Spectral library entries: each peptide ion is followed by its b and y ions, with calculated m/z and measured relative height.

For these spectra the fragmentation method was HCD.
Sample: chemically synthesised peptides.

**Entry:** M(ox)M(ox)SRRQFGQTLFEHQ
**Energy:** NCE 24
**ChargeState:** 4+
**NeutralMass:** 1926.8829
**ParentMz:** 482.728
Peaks
* 147.0764 [5] (y1)
* 280.6268 [12] (y4²⁺)
* 284.1353 [22] (y2)
* 337.1689 [2] (y5²⁺)
* 385.5113 [12] (b9³⁺)
* 413.1779 [28] (y3)
* 419.1939 [11] (b10³⁺)
* 513.7340 [5] (b8²⁺)
* 560.2463 [99] (y4)
* 577.7633 [39] (b9²⁺)
* 594.6119 [1] (b14³⁺)
* 628.2872 [100] (b10²⁺)
* 673.3304 [9] (y5)
* 684.8292 [12] (b11²⁺)
* 774.3781 [4] (y6)

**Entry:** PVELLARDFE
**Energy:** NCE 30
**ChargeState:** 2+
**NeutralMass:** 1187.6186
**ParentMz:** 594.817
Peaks
* 148.0604 [4] (y1)
* 197.1284 [44] (b2)
* 295.1288 [2] (y2)
* 326.1711 [34] (b3)
* 439.2551 [18] (b4)
* 447.7558 [6] (b8²⁺)
* 521.2900 [3] (b9²⁺)
* 552.3392 [3] (b5)
* 566.2569 [7] (y4)
* 637.2940 [32] (y5)
* 750.3781 [36] (y6)
* 779.4774 [2] (b7)
* 863.4622 [32] (y7)
* 894.5043 [4] (b8)
* 992.5048 [100] (y8)
* 1041.5728 [2] (b9)
* 1091.5731 [25] (y9)

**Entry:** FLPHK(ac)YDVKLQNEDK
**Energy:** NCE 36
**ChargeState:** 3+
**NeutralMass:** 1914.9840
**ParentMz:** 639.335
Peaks
* 147.1128 [37] (y1)
* 261.1598 [23] (b2)
* 262.1397 [43] (y2)
* 391.1823 [6] (y3)
* 437.7351 [23] (y7²⁺)
* 487.2693 [37] (y8²⁺)
* 505.2253 [41] (y4)
* 633.2839 [30] (y5)
* 711.3672 [40] (y11²⁺)
* 746.3679 [100] (y6)
* 779.8967 [56] (y12²⁺)
* 828.4230 [65] (y13²⁺)
* 874.4629 [42] (y7)
* 973.5313 [21] (y8)
* 1088.5582 [16] (y9)
* 1251.6216 [38] (y10)
* 1421.7271 [31] (y11)

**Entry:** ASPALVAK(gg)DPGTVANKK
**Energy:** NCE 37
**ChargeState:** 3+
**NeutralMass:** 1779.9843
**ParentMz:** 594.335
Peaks
* 147.1128 [13] (y1)
* 159.0764 [10] (b2)
* 256.1292 [13] (b3)
* 275.2078 [7] (y2)
* 327.1663 [8] (b4)
* 389.2507 [15] (y3)
* 407.7427 [28] (y8²⁺)
* 460.2878 [18] (y4)
* 465.2562 [4] (y9²⁺)
* 559.3562 [8] (y5)
* 586.3251 [6] (y10²⁺)
* 621.8437 [12] (y11²⁺)
* 660.4039 [13] (y6)
* 671.3779 [8] (y12²⁺)
* 717.4254 [24] (y7)
* 727.9199 [6] (y13²⁺)
* 814.4781 [100] (y8)
* 929.5051 [27] (y9)
* 1171.6429 [4] (y10)
* 1242.6801 [7] (y11)